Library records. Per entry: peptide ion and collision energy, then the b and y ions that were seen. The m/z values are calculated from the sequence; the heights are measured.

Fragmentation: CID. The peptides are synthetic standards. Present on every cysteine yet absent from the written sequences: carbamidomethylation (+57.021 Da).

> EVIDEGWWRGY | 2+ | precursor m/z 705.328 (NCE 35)
229.118 13 b(2)
239.103 15 y(2)
342.202 5 b(3)
384.185 1 y(5) 2+
395.204 44 y(3)
412.696 1 y(6) 2+
457.229 6 b(4)
477.217 1 y(7) 2+
534.730 3 y(8) 2+
581.283 100 y(4)
586.272 56 b(5)
586.280 56 b(9) 2+
591.272 41 y(9) 2+
614.791 18 b(10) 2+
640.807 2 y(10) 2+
643.293 8 b(6)
767.362 29 y(5)
824.384 79 y(6)
829.373 20 b(7)
953.426 24 y(7)
1015.452 11 b(8)
1068.453 45 y(8)
1171.553 22 b(9)
1181.537 22 y(9)
1228.575 3 b(10)
1280.606 1 y(10)

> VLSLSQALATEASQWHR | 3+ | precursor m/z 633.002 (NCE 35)
213.160 4 b(2)
300.192 1 b(3)
312.178 1 y(2)
357.178 1 y(5) 2+
392.696 1 y(6) 2+
413.276 1 b(4)
457.217 1 y(7) 2+
498.257 2 y(3)
500.308 1 b(5)
507.741 1 y(8) 2+
543.260 2 y(9) 2+
599.802 5 y(10) 2+
626.316 1 y(4)
628.366 1 b(6)
635.320 1 y(11) 2+
699.350 3 y(12) 2+
699.404 3 b(7)
713.348 1 y(5)
742.866 9 y(13) 2+
784.385 1 y(6)
799.408 7 y(14) 2+
812.488 1 b(8)
842.924 100 y(15) 2+
861.944 1 b(16) 2+
883.525 1 b(9)
899.466 5 y(16) 2+
913.427 1 y(7)
984.572 1 b(10)
1014.475 1 y(8)
1085.512 1 y(9)
1113.615 1 b(11)
1184.652 1 b(12)
1198.596 1 y(10)
1269.633 1 y(11)

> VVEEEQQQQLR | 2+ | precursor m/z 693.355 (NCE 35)
199.144 6 b(2)
288.203 52 y(2)
328.187 12 b(3)
400.722 5 y(6) 2+
416.262 75 y(3)
457.229 19 b(4)
465.244 3 y(7) 2+
529.765 5 y(8) 2+
544.320 88 y(4)
586.272 35 b(5)
594.286 100 y(9) 2+
643.820 20 y(10) 2+
672.379 66 y(5)
714.330 29 b(6)
800.437 69 y(6)
842.389 54 b(7)
929.480 59 y(7)
970.448 53 b(8)
1058.522 62 y(8)
1098.506 56 b(9)
1187.565 49 y(9)
1211.590 64 b(10)
1286.634 1 y(10)

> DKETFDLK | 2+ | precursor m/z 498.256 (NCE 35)
147.113 3 y(1)
244.129 7 b(2)
260.197 78 y(2)
311.148 1 b(5) 2+
312.174 1 y(5) 2+
373.172 9 b(3)
375.224 3 y(3)
425.203 1 b(7) 2+
440.742 43 y(7) 2+
474.219 3 b(4)
522.292 5 y(4)
621.288 9 b(5)
623.340 25 y(5)
736.315 100 b(6)
752.383 52 y(6)
849.399 7 b(7)
880.477 1 y(7)

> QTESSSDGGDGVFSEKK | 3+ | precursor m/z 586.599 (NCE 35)
230.114 3 b(2)
246.145 1 y(4) 2+
275.208 11 y(2)
319.679 5 y(5) 2+
359.156 2 b(3)
369.213 3 y(6) 2+
397.724 20 y(7) 2+
404.250 1 y(3)
446.188 1 b(4)
455.237 4 y(8) 2+
483.748 2 y(9) 2+
491.282 7 y(4)
512.259 58 y(10) 2+
533.220 5 b(5)
569.772 84 y(11) 2+
613.288 100 y(12) 2+
620.252 3 b(6)
638.351 18 y(5)
656.804 45 y(13) 2+
700.320 79 y(14) 2+
735.279 3 b(7)
737.419 2 y(6)
764.842 44 y(15) 2+
794.441 4 y(7)
806.342 5 b(16) 2+
815.366 6 y(16) 2+
849.322 1 b(9)
909.468 2 y(8)
964.349 2 b(10)
966.489 1 y(9)
1021.370 1 b(11)
1023.511 2 y(10)
1138.537 1 y(11)
1267.507 1 b(13)
1483.582 1 b(15)

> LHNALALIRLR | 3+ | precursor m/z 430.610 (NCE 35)
126.079 1 b(2) 2+
175.119 1 y(1)
183.100 1 b(3) 2+
218.619 1 b(4) 2+
251.150 29 b(2)
279.198 1 y(4) 2+
288.203 1 y(2)
310.679 1 b(6) 2+
335.740 1 y(5) 2+
365.193 2 b(3)
367.221 1 b(7) 2+
371.258 1 y(6) 2+
436.230 1 b(4)
444.304 1 y(3)
463.319 15 y(8) 2+
501.814 1 b(9) 2+
520.340 100 y(9) 2+
549.314 1 b(5)
557.388 1 y(4)
558.356 2 b(10) 2+
588.870 8 y(10) 2+
620.352 1 b(6)
670.472 1 y(5)
733.436 1 b(7)
741.509 1 y(6)
846.520 1 b(8)
854.593 1 y(7)
1002.621 1 b(9)

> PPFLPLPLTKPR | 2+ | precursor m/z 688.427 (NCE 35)
195.113 1 b(2)
272.172 1 y(2)
342.181 11 b(3)
356.229 4 y(6) 2+
400.267 1 y(3)
412.771 1 y(7) 2+
455.265 24 b(4)
461.298 4 y(8) 2+
501.314 2 y(4)
517.840 4 y(9) 2+
552.318 2 b(5)
591.374 4 y(10) 2+
601.371 1 b(11) 2+
614.398 1 y(5)
639.900 21 y(11) 2+
665.402 8 b(6)
711.451 17 y(6)
762.455 1 b(7)
824.535 3 y(7)
875.539 1 b(8)
921.588 100 y(8)
976.587 1 b(9)
1034.672 9 y(9)
1104.682 2 b(10)
1181.740 7 y(10)
1201.734 1 b(11)
1278.793 3 y(11)

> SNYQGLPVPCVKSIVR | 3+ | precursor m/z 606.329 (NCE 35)
175.119 1 y(1)
194.139 1 y(3) 2+
202.082 6 b(2)
274.187 1 y(2)
301.703 1 y(5) 2+
351.237 1 y(6) 2+
365.146 9 b(3)
387.271 1 y(3)
431.252 1 y(7) 2+
474.303 1 y(4)
479.779 27 y(8) 2+
493.204 8 b(4)
529.313 2 y(9) 2+
550.226 4 b(5)
577.839 70 y(10) 2+
602.398 1 y(5)
634.381 12 y(11) 2+
662.892 100 y(12) 2+
663.310 100 b(6)
672.342 1 b(12) 2+
701.467 1 y(6)
715.858 1 b(13) 2+
726.921 45 y(13) 2+
760.362 1 b(7)
772.401 2 b(14) 2+
808.453 34 y(14) 2+
859.431 4 b(8)
861.497 1 y(7)
865.475 1 y(15) 2+
956.484 1 b(9)
958.550 2 y(8)
1057.619 1 y(9)
1116.514 1 b(10)
1154.671 1 y(10)
1343.678 1 b(12)